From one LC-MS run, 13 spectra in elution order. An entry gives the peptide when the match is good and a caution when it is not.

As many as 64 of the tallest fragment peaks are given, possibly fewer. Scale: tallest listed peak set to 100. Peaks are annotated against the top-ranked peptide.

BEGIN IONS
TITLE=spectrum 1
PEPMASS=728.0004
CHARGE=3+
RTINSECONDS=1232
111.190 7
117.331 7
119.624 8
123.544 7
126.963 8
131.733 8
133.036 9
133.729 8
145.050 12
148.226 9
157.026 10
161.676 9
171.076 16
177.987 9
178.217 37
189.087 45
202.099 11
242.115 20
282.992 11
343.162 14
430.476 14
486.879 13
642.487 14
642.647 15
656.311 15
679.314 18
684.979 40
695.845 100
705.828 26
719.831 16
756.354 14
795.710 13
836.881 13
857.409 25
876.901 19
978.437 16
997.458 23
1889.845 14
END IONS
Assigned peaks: -
Proposed peptide: no reliable match

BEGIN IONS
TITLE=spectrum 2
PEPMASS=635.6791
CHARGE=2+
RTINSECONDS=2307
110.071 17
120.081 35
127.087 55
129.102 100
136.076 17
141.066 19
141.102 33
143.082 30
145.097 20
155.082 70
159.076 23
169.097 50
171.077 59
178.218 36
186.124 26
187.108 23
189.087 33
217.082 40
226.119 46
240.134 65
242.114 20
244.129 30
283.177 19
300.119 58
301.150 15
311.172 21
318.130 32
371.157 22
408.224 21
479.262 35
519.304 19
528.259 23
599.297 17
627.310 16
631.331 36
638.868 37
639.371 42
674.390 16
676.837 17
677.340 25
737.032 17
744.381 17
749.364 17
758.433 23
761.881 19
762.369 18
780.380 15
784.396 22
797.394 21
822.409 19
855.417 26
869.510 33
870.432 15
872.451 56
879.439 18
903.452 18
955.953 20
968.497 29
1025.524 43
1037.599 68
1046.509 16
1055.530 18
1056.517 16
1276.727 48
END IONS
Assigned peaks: -
Proposed peptide: no reliable match

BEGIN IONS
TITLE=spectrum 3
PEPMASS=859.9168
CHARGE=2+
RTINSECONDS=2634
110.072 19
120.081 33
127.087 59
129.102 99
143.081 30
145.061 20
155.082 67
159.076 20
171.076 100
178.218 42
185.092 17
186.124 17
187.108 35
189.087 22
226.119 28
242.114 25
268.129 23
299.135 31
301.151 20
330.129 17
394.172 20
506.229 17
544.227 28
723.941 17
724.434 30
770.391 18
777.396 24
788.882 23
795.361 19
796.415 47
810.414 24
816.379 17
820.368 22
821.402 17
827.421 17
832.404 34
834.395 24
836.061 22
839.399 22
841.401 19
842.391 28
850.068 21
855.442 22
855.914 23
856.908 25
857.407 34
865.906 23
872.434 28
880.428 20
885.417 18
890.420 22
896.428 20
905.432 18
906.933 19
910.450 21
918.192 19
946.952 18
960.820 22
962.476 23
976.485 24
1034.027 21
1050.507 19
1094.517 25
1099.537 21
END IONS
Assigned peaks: -
Proposed peptide: none found

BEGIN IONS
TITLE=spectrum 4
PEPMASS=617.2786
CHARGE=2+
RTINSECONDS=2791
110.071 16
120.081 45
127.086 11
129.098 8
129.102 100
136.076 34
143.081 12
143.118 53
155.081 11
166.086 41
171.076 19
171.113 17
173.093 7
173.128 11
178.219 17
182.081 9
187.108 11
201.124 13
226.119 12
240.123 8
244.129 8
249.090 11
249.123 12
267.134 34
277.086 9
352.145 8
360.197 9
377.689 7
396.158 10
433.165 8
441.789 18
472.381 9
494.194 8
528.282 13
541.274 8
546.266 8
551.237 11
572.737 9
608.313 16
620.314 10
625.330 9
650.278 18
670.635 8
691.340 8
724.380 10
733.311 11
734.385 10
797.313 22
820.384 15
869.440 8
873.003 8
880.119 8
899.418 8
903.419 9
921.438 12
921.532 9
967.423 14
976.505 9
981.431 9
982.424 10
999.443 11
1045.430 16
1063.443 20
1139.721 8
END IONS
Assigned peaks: 166.086: y1, 267.134: y2, 1063.443: y8, 171.113: b2, 528.282: b5, 691.340: b6, 820.384: b7, 967.423: b8, 249.123: y2-H2O, 396.158: y3-H2O, 999.443: y8-CH4SO, 1045.430: y8-H2O, 903.419: b8-CH4SO, 143.118: a2, 120.081: immonium F, 136.076: immonium Y
Proposed peptide: AVKNDYEM(+15.99)TF
Posterior probability: 95%
Could also be: -
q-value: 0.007

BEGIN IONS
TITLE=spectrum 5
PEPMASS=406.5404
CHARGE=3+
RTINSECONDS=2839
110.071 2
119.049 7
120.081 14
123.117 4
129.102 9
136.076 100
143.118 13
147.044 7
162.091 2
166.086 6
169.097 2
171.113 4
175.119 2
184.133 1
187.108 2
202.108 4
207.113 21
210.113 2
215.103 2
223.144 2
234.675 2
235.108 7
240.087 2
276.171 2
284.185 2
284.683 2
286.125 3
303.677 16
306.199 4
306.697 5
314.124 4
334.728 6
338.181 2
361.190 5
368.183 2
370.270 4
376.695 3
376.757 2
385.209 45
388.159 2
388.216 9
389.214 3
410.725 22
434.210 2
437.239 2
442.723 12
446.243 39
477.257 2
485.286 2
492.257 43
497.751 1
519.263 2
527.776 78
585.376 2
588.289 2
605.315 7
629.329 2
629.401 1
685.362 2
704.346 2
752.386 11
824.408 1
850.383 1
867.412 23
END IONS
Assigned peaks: 338.181: y2, 385.209: y5^2, 442.723: y6^2, 492.257: y7^2, 527.776: y8^2, 235.108: b2, 477.257: y3-NH3, 605.315: y4-NH3, 752.386: y5-NH3, 376.695: y5-NH3^2, 867.412: y6-NH3, 434.210: y6-NH3^2, 519.263: y8-NH3^2, 207.113: a2, 143.118: internal-AV-CO, 171.113: internal-AV, 187.108: internal-VD-CO, 215.103: internal-VD, 120.081: immonium F, 136.076: immonium Y
Proposed peptide: YAVDFQRRY
Posterior probability: 98%
Could also be: -
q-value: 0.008

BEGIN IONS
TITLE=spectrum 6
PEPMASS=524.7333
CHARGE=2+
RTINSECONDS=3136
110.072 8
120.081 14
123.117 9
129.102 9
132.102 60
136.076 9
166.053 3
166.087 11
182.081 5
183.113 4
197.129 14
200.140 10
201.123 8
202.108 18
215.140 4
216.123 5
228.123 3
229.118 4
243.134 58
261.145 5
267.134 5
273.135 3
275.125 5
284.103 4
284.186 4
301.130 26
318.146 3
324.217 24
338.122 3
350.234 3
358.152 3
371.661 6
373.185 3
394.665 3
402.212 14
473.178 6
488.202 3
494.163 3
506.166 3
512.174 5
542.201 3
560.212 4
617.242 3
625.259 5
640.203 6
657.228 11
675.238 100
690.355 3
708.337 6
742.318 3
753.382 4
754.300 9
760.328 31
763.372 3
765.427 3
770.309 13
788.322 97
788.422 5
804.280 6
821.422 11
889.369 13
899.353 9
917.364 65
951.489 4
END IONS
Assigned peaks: 132.102: y1, 261.145: y2, 229.118: b2, 488.202: b5, 625.259: b6, 788.322: b7, 394.665: b7^2, 917.364: b8, 243.134: y2-H2O, 770.309: b7-H2O, 899.353: b8-H2O, 201.123: a2, 760.328: a7, 889.369: a8, 273.135: internal-HY-CO, 301.130: internal-HY, 110.072: immonium H, 136.076: immonium Y
Proposed peptide: LDGDSHYEI
Posterior probability: 75%
Could also be: -

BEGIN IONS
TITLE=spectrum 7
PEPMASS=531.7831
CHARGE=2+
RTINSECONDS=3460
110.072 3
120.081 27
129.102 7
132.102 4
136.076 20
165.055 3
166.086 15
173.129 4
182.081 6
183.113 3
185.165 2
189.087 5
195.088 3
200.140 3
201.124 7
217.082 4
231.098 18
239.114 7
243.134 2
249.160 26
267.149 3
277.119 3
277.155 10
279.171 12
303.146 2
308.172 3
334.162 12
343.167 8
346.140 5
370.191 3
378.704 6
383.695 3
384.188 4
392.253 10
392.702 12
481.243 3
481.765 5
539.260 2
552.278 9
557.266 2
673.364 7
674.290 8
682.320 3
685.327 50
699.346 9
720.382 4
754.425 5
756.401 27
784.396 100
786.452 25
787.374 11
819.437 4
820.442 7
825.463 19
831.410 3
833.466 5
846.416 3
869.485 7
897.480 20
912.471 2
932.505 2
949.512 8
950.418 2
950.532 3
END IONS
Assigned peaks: 166.086: y1, 279.171: y2, 557.266: b5, 685.327: b6, 343.167: b6^2, 784.396: b7, 392.702: b7^2, 897.480: b8, 539.260: b5-H2O, 334.162: b6-H2O^2, 383.695: b7-H2O^2, 384.188: b7-NH3^2, 756.401: a7, 869.485: a8, 120.081: immonium F
Proposed peptide: SREPSQVIF
Posterior probability: 90%
Could also be: -
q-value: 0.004

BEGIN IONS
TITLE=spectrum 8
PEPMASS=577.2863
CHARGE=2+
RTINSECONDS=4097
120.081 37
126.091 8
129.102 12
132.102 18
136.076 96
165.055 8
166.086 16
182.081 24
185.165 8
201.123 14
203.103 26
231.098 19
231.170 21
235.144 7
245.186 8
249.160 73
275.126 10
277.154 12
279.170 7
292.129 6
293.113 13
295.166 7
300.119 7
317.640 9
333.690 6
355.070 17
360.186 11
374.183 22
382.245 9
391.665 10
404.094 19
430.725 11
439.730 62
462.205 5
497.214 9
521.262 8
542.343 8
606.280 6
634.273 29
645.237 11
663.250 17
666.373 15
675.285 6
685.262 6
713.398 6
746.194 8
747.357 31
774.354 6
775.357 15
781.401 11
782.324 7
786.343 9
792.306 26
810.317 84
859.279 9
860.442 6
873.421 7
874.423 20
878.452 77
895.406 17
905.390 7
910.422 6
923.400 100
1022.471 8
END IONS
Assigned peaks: 132.102: y1, 231.170: y2, 275.126: b2, 663.250: b6, 810.317: b7, 923.400: b8, 462.205: b8^2, 1022.471: b9, 645.237: b6-H2O, 792.306: b7-H2O, 905.390: b8-H2O, 782.324: a7, 895.406: a8, 120.081: immonium F
Proposed peptide: HHADDSFLVL
Posterior probability: 90%
Could also be: -
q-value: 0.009

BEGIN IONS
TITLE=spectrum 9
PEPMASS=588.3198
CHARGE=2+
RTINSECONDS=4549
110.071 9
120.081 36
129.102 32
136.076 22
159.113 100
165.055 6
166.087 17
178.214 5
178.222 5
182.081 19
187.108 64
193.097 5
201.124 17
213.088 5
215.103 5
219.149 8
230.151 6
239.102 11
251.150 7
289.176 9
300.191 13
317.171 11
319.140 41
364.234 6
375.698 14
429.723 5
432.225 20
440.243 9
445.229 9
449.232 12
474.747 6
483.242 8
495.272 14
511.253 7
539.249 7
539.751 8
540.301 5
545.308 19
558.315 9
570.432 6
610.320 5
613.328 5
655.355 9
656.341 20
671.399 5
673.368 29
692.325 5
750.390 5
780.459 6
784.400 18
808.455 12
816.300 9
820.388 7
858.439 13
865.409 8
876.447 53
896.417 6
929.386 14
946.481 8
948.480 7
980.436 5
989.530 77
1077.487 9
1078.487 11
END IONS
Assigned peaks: -
Proposed peptide: unidentified

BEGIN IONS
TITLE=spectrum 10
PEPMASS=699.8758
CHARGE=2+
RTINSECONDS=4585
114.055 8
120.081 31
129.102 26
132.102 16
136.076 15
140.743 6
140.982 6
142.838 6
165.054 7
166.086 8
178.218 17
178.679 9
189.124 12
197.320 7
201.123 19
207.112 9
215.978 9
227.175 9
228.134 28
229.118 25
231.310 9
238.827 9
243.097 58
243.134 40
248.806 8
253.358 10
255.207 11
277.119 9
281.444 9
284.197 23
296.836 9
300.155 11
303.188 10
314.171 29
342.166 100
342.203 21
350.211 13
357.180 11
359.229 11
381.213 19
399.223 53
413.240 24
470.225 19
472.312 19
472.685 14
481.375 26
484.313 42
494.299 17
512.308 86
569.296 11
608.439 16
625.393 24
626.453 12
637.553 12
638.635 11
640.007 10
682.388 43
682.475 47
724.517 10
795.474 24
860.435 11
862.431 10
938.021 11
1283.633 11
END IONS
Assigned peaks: -
Proposed peptide: not identified

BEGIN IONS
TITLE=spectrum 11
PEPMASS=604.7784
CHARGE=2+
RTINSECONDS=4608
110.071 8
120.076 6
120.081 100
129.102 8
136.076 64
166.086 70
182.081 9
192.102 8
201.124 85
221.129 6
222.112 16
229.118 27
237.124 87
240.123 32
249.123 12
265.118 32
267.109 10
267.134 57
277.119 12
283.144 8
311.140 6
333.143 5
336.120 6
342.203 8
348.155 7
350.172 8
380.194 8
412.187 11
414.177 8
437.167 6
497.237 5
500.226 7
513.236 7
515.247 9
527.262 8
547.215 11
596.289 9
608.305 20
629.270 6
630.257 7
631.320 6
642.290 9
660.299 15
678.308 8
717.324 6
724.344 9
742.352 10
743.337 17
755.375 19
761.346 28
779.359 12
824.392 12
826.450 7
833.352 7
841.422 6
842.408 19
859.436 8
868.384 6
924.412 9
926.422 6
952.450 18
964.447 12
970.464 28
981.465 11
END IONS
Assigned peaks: 166.086: y1, 267.134: y2, 265.118: b2, 437.167: b4, 678.308: b7, 779.359: b8, 249.123: y2-H2O, 412.187: y3-H2O, 513.236: y4-H2O, 926.422: y9-H2O, 547.215: b6-H2O, 660.299: b7-H2O, 761.346: b8-H2O, 924.412: b9-H2O, 237.124: a2, 336.120: internal-YGD, 120.081: immonium F, 136.076: immonium Y
Proposed peptide: TYGDAGLTYTF
Posterior probability: 98%
Could also be: -
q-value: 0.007

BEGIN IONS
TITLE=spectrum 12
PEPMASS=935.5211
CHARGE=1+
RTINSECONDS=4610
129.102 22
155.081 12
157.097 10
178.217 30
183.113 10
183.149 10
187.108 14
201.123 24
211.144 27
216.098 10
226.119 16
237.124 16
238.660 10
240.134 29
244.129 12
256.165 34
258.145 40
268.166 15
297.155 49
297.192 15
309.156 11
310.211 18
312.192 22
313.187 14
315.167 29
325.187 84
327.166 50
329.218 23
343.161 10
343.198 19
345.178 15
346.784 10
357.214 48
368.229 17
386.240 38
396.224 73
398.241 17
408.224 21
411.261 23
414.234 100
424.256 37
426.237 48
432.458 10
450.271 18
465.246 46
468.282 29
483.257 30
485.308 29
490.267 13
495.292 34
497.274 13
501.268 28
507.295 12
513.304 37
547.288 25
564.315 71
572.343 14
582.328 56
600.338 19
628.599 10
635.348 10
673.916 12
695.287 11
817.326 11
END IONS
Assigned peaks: 237.124: y2, 157.097: b2, 256.165: b3, 357.214: b4, 414.234: b5, 513.304: b6, 600.338: b7, 396.224: b5-H2O, 495.292: b6-H2O, 582.328: b7-H2O, 129.102: a2, 329.218: a4, 386.240: a5, 485.308: a6, 572.343: a7, 226.119: internal-GVS-H2O, 240.134: internal-VTG-H2O, 244.129: internal-GVS, 258.145: internal-VTG, 343.198: internal-GVSV, 345.178: internal-TGVS
Proposed peptide: GVVTGVSVAF
Posterior probability: 95%
Could also be: -
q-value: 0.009

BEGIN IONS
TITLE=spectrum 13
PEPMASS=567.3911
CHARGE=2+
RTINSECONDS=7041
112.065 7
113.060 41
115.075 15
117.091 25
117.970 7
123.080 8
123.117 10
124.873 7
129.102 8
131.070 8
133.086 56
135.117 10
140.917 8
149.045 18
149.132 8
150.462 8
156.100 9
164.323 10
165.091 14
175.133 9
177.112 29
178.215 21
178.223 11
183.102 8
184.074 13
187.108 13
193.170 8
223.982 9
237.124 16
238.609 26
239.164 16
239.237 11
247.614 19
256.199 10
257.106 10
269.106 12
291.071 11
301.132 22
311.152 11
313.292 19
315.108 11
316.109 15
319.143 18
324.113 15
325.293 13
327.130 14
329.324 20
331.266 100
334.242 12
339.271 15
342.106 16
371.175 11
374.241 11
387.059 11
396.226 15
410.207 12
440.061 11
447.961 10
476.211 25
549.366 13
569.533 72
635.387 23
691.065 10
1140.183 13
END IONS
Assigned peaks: -
Proposed peptide: no confident match

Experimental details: In terms of species, the sample is from Homo sapiens. Experimental condition: extract: HLA-I bound peptides (immunoprecipitation). Protease: none. Acquisition details: instrument Orbitrap Fusion Lumos, fragmentation HCD.